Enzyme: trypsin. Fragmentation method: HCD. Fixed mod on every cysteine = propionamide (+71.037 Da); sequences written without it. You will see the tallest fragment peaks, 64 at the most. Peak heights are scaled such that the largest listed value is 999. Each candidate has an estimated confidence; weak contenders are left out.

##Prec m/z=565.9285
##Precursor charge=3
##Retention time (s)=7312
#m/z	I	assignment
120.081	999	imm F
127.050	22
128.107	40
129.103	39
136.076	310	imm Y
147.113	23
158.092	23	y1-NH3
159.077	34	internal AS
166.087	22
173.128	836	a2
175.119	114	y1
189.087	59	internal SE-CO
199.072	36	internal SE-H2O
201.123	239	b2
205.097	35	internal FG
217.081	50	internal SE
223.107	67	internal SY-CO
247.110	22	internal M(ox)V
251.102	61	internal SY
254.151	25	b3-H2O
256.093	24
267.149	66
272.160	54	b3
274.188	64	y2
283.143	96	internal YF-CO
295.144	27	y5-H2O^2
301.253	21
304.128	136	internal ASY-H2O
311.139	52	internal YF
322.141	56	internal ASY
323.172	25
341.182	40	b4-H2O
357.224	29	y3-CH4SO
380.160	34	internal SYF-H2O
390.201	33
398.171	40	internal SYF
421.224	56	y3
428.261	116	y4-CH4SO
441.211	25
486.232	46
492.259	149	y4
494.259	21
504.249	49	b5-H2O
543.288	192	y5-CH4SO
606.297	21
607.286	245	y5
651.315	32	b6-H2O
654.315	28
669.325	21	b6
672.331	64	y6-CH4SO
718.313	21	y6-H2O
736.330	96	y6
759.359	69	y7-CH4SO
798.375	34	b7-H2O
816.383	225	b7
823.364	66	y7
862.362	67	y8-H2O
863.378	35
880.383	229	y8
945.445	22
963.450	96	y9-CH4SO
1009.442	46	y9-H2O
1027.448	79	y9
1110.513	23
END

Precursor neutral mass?
Computed: 1694.764 Da. Method: (m/z − 1.00728) × 3.

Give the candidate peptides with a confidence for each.
* SLASYFFGSEDAM(ox)VR, 0.99

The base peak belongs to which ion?
The peak at m/z 120.081 is imm F: the immonium ion of phenylalanine.

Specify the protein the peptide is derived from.
Clp protease ATP binding subunit (clpC, R9ZTU6, Phaeocystis globosa), residues 563 to 577.

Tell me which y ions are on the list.
y1, y2, y3, y4, y5, y6, y7, y8 and y9.